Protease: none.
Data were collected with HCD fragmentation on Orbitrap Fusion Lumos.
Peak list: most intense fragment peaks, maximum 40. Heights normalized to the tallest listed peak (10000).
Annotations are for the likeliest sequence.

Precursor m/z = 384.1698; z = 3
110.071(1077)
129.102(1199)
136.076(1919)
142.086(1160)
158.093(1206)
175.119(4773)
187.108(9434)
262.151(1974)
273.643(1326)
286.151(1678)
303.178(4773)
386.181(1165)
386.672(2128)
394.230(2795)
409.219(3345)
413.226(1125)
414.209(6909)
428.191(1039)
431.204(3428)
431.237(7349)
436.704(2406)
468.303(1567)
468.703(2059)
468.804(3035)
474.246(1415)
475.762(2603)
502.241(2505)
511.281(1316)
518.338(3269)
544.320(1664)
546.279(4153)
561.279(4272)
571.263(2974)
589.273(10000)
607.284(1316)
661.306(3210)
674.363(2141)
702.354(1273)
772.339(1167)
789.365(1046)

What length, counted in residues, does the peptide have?
Length: 9 residues.

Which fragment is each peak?
175.119 (y1 +R), 262.151 (y2 +S), 409.219 (y3 +F), 546.279 (y4 +H), 273.643 (y4++), 661.306 (y5 +D), 789.365 (y6 +Q), 468.703 (y7++ +M(ox)), 158.093 (y1-NH3), 772.339 (y6-NH3), 386.181 (y6-H2O++), 386.672 (y6-NH3++), 436.704 (y7-CH4SO++), 187.108 (a2), 110.071 (immonium H)

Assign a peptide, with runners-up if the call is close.
DVM(ox)QDHFSR
ID confidence: 0.99

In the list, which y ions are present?
y1, y2, y3, y4, y5, y6 and y7.

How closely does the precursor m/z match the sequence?
The m/z should be 384.1697 in theory, so the error is +0.2 ppm.

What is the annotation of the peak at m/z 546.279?
The annotation at m/z 546.279 is y4, which stands for the last 4 residues (HFSR), charge 1+.

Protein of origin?
Clusterin (CLU, P10909), residues 174 to 182.